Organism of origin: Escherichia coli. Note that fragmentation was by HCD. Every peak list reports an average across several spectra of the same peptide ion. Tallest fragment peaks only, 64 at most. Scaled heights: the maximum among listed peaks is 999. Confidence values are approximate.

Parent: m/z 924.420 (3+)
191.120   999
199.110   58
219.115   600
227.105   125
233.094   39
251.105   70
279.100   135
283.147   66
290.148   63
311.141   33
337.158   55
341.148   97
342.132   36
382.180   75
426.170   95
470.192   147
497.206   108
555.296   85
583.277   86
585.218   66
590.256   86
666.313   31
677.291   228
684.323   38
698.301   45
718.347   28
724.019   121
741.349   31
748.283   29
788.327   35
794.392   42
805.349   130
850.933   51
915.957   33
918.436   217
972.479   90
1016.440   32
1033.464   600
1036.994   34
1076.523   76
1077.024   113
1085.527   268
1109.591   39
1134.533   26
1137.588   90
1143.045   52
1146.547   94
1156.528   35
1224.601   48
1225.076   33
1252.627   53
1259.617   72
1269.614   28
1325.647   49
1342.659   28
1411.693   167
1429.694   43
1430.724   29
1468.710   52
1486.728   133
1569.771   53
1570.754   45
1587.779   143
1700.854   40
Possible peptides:
1. AFYDPENELTGSM[Carbamidomethyl]LIDLQSGNEDR [moderate]
2. AFYDPE[Carbamidomethyl]NELTGSMLIDLQSGNEDR [very weak]
3. AFYDPENE[Carbamidomethyl]LTGSMLIDLQSGNEDR [very weak]
Positional isomers that this scan does not fully resolve.
Protein match: Ribosomal protein S12 methylthiotransferase accessory factor YcaO (ycaO, P75838); Position in protein: 128-151; Protein's organism: Escherichia coli
Ion assignments for the leading candidate:
m/z 290.148: y2
m/z 590.256: y5
m/z 677.291: y6
m/z 805.349: y7
m/z 918.436: y8
m/z 1033.464: y9
m/z 1146.547: y10
m/z 219.115: b2
m/z 382.180: b3
m/z 497.206: b4
m/z 788.327: y7-NH3
m/z 1016.440: y9-NH3
m/z 1429.694: y12-H2O
m/z 191.120: a2
m/z 199.110: PE-CO internal
m/z 227.105: PE internal
m/z 251.105: YD-CO internal
m/z 279.100: YD internal
m/z 283.147: FY-CO internal
m/z 311.141: FY internal
m/z 341.148: PEN internal
m/z 342.132: DPE internal
m/z 426.170: FYD internal
m/z 470.192: PENE internal
m/z 583.277: PENEL internal
m/z 684.323: PENELT internal